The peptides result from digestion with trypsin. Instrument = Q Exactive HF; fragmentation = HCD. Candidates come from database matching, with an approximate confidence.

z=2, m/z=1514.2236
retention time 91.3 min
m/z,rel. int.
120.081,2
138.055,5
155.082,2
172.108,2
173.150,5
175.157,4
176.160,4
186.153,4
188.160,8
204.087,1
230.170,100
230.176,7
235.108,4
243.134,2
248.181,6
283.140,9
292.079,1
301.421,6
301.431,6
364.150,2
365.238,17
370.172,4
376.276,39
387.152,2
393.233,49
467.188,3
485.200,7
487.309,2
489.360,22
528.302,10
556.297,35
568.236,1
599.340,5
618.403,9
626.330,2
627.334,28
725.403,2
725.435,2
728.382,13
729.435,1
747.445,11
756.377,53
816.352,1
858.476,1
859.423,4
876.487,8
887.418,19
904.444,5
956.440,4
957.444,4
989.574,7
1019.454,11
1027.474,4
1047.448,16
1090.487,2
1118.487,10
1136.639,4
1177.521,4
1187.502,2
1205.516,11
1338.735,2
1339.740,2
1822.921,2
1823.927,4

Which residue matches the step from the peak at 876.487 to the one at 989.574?
Observed 113.087, residue mass 113.084, matched to leucine or isoleucine (L/I).

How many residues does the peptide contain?
Number of residues: 22.

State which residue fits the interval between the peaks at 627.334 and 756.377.
The peaks are 129.043 apart, matching glutamate (E) with residue mass 129.043.

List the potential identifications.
{"[+229.1629]-YYAEMC[+57.0215]ASPGQSDTTFLEEELK[+229.1629]": "99%"}

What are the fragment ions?
ion	m/z
Imm-F	120.081
int. PG	155.082
tag ion	230.170
int. YA	235.108
int. LE	243.134
int. PGQ	283.140
int. MC[+57.0215]	292.079
int. YAE	364.150
a1	365.238
int. SPGQ	370.172
y1	376.276
b1	393.233
int. PGQSD	485.200
y2	489.360
a2	528.302
b2	556.297
a3	599.340
y3	618.403
b3	627.334
a4	728.382
y4-H2O	729.435
y4	747.445
b4	756.377
y5-H2O	858.476
a5	859.423
y5	876.487
b5	887.418
y6	989.574
a6	1019.454
b6	1047.448
a7	1090.487
b7	1118.487
y7	1136.639
a8	1177.521
b8-H2O	1187.502
b8	1205.516
y9	1338.735
y9 13C	1339.740
y14	1822.921
y14 13C	1823.927

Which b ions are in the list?
b1, b2, b3, b4, b5, b6, b7 and b8.

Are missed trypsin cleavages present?
No site was missed.

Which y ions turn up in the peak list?
y1, y2, y3, y4, y5, y6, y7, y9 and y14.

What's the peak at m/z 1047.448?
The annotation at m/z 1047.448 is b6, which stands for the first 6 residues (YYAEMC), charge 1+.